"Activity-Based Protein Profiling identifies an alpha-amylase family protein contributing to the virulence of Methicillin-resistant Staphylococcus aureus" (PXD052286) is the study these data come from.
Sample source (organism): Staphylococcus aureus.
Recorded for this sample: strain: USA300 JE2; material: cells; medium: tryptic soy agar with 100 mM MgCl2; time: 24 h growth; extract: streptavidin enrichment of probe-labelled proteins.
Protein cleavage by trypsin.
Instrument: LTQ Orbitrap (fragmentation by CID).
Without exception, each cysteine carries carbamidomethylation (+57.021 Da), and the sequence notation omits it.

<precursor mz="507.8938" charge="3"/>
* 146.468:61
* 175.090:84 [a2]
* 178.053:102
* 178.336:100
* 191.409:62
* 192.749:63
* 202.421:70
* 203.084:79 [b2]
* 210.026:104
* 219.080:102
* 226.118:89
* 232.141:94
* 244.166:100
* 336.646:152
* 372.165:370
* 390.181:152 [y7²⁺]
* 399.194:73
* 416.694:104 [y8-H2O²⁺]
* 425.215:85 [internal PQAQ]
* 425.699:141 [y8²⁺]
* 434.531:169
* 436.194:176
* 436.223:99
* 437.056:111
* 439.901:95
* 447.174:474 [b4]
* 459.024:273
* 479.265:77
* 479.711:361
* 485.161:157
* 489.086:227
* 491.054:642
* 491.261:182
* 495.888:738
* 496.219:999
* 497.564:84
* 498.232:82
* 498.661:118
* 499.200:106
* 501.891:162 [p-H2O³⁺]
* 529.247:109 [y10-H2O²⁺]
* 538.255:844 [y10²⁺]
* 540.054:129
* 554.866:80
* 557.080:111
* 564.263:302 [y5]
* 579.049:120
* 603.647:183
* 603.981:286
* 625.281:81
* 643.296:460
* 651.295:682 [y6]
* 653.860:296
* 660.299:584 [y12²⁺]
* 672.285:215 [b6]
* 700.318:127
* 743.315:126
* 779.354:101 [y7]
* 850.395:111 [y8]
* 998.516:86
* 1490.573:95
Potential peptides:
* AMPM(ox)PQAQSTDSNK, probability 85%
Chemical formula: C60H100N18O24S2
Calculated mass: 1520.6599 Da
Specificity: one end was not made by the enzyme
Order not fixed by the main ion series: A1-M2, P3-M4, P5-Q6, T10-K14